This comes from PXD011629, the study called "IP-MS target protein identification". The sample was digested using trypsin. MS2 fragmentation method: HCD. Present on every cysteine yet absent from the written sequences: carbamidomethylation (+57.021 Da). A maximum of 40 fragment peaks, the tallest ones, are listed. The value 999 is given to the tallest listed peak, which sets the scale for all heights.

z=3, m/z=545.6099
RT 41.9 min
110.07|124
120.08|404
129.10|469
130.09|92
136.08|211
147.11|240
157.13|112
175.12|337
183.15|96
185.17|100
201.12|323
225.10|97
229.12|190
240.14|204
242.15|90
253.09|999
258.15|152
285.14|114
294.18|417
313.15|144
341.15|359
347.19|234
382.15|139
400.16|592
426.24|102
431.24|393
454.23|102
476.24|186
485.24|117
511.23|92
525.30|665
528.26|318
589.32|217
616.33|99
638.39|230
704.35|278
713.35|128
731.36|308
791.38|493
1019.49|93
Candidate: EKGSTLDLSDLEAEK (99%)
Formula: C68H115N17O29
Calculated mass: 1633.8047 Da
Error: +2.0 ppm
Backbone bonds with an ion: 9 of 14
Protein match: Stearoyl-CoA desaturase (SCD, O00767)
Residues: 195-209
Species: Homo sapiens
Peak annotations:
y1-H2O	129.10
y1-NH3	130.09
y1	147.11
b2-H2O	240.14
b2	258.15
y3	347.19
y4	476.24
b5-H2O	485.24
y5	589.32
b6	616.33
y6	704.35
b7-H2O	713.35
b7	731.36
y7	791.38
y9	1019.49